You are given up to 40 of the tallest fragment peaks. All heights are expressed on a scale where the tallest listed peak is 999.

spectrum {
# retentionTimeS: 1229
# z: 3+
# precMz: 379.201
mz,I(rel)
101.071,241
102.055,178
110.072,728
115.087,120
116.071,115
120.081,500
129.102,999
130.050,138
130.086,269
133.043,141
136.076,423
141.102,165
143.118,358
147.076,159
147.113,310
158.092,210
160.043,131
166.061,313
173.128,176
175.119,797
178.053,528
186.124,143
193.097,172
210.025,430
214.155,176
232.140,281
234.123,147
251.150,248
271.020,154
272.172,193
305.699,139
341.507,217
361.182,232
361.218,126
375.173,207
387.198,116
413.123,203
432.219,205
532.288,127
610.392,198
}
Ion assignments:
  102.055 E immonium
  120.081 b2-NH3 2+
  158.092 y1-NH3
  175.119 y1
  232.140 y2
  361.182 y3
  432.219 y4
  532.288 b4
Proposed peptide: VREFATAEGR
Conf.: high, 98%
Mods: none
Elemental formula: C48H78N16O16
Calculated mass: 1134.5782 Da
Matched intensity: 24%
Neutral mass: 1134.581 Da
Residues whose order the peaks leave open: V1-F4, A5-T6

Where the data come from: Organism(s): Macrostomum lignano. Conditions of this sample: strain: DV1; material: adhesive footprints. The digestion used trypsin. MS/MS on Q Exactive, fragmentation by HCD.